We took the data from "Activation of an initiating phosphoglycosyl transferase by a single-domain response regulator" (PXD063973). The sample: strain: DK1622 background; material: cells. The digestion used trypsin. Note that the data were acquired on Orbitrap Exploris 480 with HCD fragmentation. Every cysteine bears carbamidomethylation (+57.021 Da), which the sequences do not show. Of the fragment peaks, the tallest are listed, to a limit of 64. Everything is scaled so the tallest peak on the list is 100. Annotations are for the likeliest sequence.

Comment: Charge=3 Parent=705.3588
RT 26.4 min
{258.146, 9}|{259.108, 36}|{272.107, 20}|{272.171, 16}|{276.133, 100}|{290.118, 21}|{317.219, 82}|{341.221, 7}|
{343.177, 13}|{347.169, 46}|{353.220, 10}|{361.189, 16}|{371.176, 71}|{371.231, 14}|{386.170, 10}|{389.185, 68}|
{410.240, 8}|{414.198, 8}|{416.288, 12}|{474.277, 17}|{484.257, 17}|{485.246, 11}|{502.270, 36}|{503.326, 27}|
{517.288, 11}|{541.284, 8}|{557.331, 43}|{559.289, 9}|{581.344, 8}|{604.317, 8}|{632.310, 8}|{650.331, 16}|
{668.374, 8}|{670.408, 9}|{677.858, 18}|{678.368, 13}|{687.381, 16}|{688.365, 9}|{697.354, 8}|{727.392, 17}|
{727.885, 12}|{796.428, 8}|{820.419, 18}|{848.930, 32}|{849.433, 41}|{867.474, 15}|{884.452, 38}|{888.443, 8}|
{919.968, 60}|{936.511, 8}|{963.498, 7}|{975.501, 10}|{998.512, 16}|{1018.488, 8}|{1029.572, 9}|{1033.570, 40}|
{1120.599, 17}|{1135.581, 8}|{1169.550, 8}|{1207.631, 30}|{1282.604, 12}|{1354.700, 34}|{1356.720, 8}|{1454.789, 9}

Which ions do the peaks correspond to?
b2+ (276.133), b18++ (919.968), b3+ (347.169), y5+ (557.331), y16++ isotope (849.433), y9+ (1033.570), y17++ (884.452), b2-NH3+ (259.108), y12+ (1354.700), y16++ (848.930), y11+ (1207.631), y12++ (677.858), y15++ (820.419), y13++ (727.392), y10+ (1120.599), y3-H2O+ (371.231), y9++ (517.288), y19-NH3++ (975.501), y2-H2O+ (258.146), y6+ (670.408), y8+ (936.511), y11++ (604.317)

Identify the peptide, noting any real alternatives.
{"FQAAGGEVFSSPHELPALEK": 0.99}

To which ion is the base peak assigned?
m/z 276.133 is identified as b2+, representing the first 2 residues (FQ), charge 1+.

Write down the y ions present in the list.
y5, y6, y8, y9, y10, y11, y12, y13, y15, y16 and y17.

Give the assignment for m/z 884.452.
The signal at m/z 884.452 corresponds to y17++, namely the last 17 residues (AGGEVFSSPHELPALEK), charge 2+.

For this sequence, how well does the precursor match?
Against the calculated m/z of 705.3566, the error is +3.1 ppm.